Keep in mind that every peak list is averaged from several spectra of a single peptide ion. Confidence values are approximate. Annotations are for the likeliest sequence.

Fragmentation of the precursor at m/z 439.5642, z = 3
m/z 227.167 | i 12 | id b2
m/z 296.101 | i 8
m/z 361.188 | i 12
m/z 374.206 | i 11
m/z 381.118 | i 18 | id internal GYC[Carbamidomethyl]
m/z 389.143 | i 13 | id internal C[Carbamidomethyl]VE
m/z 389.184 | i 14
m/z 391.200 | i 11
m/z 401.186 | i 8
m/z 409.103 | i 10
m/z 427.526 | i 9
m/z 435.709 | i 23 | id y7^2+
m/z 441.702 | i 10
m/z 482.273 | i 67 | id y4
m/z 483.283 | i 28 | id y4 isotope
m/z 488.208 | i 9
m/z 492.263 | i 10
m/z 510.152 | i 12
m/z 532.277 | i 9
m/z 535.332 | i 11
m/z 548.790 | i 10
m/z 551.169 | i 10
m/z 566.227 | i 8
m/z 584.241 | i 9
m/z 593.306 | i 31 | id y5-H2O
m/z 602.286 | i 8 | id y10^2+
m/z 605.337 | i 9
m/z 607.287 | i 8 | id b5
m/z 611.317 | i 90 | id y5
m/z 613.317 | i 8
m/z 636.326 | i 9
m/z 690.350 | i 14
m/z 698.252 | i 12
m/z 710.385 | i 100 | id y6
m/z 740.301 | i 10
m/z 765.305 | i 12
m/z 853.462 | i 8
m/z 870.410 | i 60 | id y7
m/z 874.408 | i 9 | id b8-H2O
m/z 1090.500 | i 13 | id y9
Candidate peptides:
#1 LLGYC[Carbamidomethyl]VEGIHR	0.99
Calculated mass: 1315.6707 Da

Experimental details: The biological source of the sample is Zea mays. Dissociation method: CID.